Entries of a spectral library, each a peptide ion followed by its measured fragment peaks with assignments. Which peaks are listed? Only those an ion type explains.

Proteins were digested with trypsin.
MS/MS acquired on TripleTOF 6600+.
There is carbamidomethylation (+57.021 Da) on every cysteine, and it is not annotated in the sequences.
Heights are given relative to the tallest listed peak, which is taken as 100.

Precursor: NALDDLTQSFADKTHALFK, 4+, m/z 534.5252
120.079	20	imm F
129.102	30	y_1-18
147.112	20	y_1
158.092	75	a_2
186.090	55	b_2
231.059	23	internal DD
294.183	45	y_2
344.143	45	internal LDD
407.260	20	y_3
478.300	20	y_4
515.790	25	y_9(2+)
529.221	30	b_5
589.322	45	y_10(2+)
650.667	25	y_17(3+)
687.863	20	y_12-18(2+)
688.344	30	y_12-17(2+)
803.932	30	y_14(2+)
852.941	15	y_15-17(2+)
959.539	12	y_8
1030.573	15	y_9
1177.624	15	y_10
1264.660	100	y_11
1392.725	75	y_12
1493.781	76	y_13
1721.882	67	y_15
1819.908	20	y_16-17
1836.913	58	y_16
Confidence: 99%

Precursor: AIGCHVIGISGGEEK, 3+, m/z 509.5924
129.101	9	y_1-18
157.134	74	a_2
185.132	17	b_2
276.158	12	y_2
303.639	9	y_6(2+)
454.184	21	internal GCHV
462.221	11	y_4
519.235	15	y_5
606.272	84	y_6
638.315	25	b_6
719.354	11	y_7
728.364	15	y_14(2+)
776.377	46	y_8
808.412	39	b_8
889.474	32	y_9
903.496	6	b_9-18
921.497	11	b_9
988.521	7	y_10
1125.595	6	y_11
1342.642	100	y_13
Confidence: 99%